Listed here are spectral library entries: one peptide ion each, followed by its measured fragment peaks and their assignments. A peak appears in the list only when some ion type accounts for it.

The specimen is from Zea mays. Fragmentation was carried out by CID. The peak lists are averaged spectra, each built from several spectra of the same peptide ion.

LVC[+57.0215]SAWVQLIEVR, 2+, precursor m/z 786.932
213.155   0.085 <b2+>,
301.092   0.112 <int. C[+57.0215]SA-H2O>,
319.100   0.118 <int. C[+57.0215]SA>,
373.184   0.226 <b3+>,
403.223   0.240 <y3+>,
460.216   0.086 <b4+>,
503.260   0.080 <a5+>,
505.180   0.124 <int. C[+57.0215]SAW>,
513.242   0.215 <b5-H2O+>,
516.307   0.262 <y4+>,
531.253   0.188 <b5+>,
629.387   0.272 <y5+>,
672.334   0.106 <y11-NH3++>,
680.847   0.376 <y11++>,
689.336   0.136 <a6+>,
699.322   0.065 <b6-H2O+>,
717.328   0.214 <b6+>,
730.374   0.076 <y12++>,
757.445   1.000 <y6+>,
816.399   0.140 <b7+>,
856.512   0.860 <y7+>,
944.453   0.090 <b8+>,
1042.592   0.701 <y8+>,
1113.629   0.283 <y9+>,
1200.656   0.316 <y10+>,
1360.690   0.163 <y11+>
Posterior probability: 0.99

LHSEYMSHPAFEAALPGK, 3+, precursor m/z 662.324
251.146   0.350 <b2+>,
301.181   0.951 <y3+>,
445.198   0.132 <int. PAFE>,
467.222   0.174 <b4+>,
500.771   0.504 <y10++>,
587.270   0.335 <int. PAFEAA>,
624.619   0.821 <y17+++>,
656.311   0.542 <precursor-H2O+++>,
685.375   0.139 <y7+>,
715.305   0.325 <b12++>,
750.820   0.748 <b13++>,
759.856   0.132 <y14++>,
761.319   0.267 <b6+>,
786.343   0.475 <b14++>,
786.838   0.515 <b14++ iso1>,
830.339   0.230 <b7-H2O+>,
832.450   0.386 <y8+>,
848.353   0.288 <b7+>,
867.898   1.000 <y16++>,
903.476   0.222 <y9+>,
957.410   0.254 <a8+>,
967.386   0.210 <b8-H2O+>,
985.413   0.262 <b8+>,
1000.531   0.666 <y10+>
Posterior probability: 0.99

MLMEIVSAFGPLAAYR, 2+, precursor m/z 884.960
376.164   0.282 <b3+>,
487.252   0.128 <int. LMEI>,
505.204   0.809 <b4+>,
590.294   0.230 <a5+>,
618.290   0.926 <b5+>,
690.382   0.495 <y6+>,
717.362   0.406 <b6+>,
747.406   1.000 <y7+>,
786.375   0.130 <b7-H2O+>,
857.414   0.206 <b8-H2O+>,
875.415   0.265 <b8+>,
894.471   0.822 <y8+>,
965.508   0.453 <y9+>,
1022.501   0.228 <b9+>,
1052.543   0.934 <y10+>,
1079.504   0.184 <b10+>,
1151.608   0.565 <y11+>
Posterior probability: 0.99